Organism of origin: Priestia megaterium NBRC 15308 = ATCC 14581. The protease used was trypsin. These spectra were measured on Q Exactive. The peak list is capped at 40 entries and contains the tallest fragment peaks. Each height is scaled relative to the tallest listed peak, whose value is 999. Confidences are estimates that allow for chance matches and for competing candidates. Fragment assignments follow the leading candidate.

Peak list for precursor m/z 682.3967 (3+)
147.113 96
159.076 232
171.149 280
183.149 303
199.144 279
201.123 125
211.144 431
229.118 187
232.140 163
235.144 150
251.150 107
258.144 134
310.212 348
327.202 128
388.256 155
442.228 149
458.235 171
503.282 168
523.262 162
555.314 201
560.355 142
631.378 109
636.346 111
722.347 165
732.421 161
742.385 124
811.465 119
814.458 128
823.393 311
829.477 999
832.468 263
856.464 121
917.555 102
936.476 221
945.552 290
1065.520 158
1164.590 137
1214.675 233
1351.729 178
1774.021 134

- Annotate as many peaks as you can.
  y1 at 147.113; y3 at 388.256; y4 at 503.282; y5 at 631.378; y6 at 732.421; y7 at 829.477; y12 at 1214.675; y13 at 1351.729; y17 at 1774.021; b2 at 159.076; b10 at 945.552; y2-NH3 at 258.144; y7-H2O at 811.465; a10 at 917.555; PLV internal at 310.212; PTK internal at 327.202; PTKD internal at 442.228; PTKDI internal at 555.314; PLVLH internal at 560.355

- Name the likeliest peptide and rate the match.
  TGLPLVLHGGTGIPTKDIQK - high, 99%